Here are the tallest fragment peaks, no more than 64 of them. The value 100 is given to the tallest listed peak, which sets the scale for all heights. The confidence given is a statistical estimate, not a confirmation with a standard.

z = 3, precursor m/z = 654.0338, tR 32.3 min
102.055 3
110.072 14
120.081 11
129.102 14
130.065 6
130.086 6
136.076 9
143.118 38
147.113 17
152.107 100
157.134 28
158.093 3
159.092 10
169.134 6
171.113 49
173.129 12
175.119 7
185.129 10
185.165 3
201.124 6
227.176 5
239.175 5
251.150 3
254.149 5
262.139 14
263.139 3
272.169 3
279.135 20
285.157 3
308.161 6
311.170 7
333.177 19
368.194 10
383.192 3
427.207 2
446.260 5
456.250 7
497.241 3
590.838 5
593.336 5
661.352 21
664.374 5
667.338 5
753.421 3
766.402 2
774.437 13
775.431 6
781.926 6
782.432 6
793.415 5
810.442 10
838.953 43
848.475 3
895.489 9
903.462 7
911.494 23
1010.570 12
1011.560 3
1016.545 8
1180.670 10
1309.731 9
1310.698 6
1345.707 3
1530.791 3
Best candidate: VAIGGGK[Crotonyl]EGLVHISQIADK 0.90
Error: +0.3 ppm
Backbone bonds with an ion: 14 of 18
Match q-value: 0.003
Termini: one end was not made by the enzyme
Stretches of unproven order: V1-A2, K7-E8, G9-L10, S14-Q15
Fragment assignments:
102.055 3 immonium E
110.072 14 immonium H
120.081 11 ?
129.102 14 y1-H2O+
130.065 6 ?
130.086 6 y1-NH3+
136.076 9 ?
143.118 38 a2+
147.113 17 y1+
152.107 100 ?
157.134 28 int. AI-CO
158.093 3 ?
159.092 10 ?
169.134 6 ?
171.113 49 b2+
173.129 12 int. IS-CO
175.119 7 ?
185.129 10 int. AI
185.165 3 ?
201.124 6 int. IS
227.176 5 ?
239.175 5 ?
251.150 3 int. HI
254.149 5 int. GK[Crotonyl]
262.139 14 y2+
263.139 3 ?
272.169 3 ?
279.135 20 ?
285.157 3 int. IGGG
308.161 6 ?
311.170 7 int. GGK[Crotonyl]
333.177 19 y3+
368.194 10 int. GGGK[Crotonyl]
383.192 3 int. GK[Crotonyl]E
427.207 2 ?
446.260 5 y4+
456.250 7 y8++
497.241 3 ?
590.838 5 y11++
593.336 5 ?
661.352 21 y6+
664.374 5 ?
667.338 5 ?
753.421 3 y13++
766.402 2 ?
774.437 13 y7+
775.431 6 ?
781.926 6 y14++
782.432 6 y14++ 13C
793.415 5 ?
810.442 10 y15++
838.953 43 y16++
848.475 3 ?
895.489 9 y17++
903.462 7 ?
911.494 23 y8+
1010.570 12 y9+
1011.560 3 ?
1016.545 8 ?
1180.670 10 y11+
1309.731 9 ?
1310.698 6 ?
1345.707 3 ?
1530.791 3 ?

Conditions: Sample source (organism): Escherichia coli. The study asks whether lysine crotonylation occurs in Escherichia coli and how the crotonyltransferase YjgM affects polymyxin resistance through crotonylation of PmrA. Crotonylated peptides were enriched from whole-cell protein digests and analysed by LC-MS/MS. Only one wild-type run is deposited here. Digest: trypsin. Spectra from Q Exactive, fragmentation method HCD.